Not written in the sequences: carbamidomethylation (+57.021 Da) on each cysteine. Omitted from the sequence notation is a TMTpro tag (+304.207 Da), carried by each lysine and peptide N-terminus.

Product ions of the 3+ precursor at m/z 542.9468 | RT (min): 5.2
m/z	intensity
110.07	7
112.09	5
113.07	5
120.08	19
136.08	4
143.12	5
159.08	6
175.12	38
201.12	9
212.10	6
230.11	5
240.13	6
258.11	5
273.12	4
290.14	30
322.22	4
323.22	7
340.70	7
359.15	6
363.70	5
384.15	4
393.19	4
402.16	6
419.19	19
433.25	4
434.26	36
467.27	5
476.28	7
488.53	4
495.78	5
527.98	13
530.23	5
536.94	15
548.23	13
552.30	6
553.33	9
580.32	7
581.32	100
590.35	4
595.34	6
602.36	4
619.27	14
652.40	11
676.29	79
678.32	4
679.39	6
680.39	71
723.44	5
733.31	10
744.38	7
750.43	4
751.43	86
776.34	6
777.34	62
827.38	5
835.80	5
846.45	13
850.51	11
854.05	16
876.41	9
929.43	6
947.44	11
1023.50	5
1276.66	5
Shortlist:
  EFVAVTGAEEDR: 99%
Modified residues: only the fixed ones
Molecular formula: C64[13C]7H112N16[15N]2O25
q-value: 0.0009
Protein match: NSFL1 cofactor p47 (NSFL1C, Q9UNZ2)
Position in protein: 11-22
Measured neutral mass: 1625.819 Da
Fragment matches:
- R-NH3 immonium, 112.09
- F immonium, 120.08
- int. TG, 159.08
- y1, 175.12
- int. VT, 201.12
- int. TGA-H2O, 212.10
- int. TGA, 230.11
- y2-NH3, 273.12
- y2, 290.14
- int. TGAE, 359.15
- y3-NH3, 402.16
- y3, 419.19
- b1, 434.26
- precursor-H2O^3, 536.94
- y4, 548.23
- a2, 553.33
- b2, 581.32
- y5, 619.27
- a3, 652.40
- y6, 676.29
- b3, 680.39
- b4, 751.43
- y7, 777.34
- y8, 876.41
- y9-H2O, 929.43
- y9, 947.44

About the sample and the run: The specimen is from Homo sapiens. Protease used: trypsin. The peptide ions were fragmented by HCD; the mass spectrometer was Orbitrap Astral.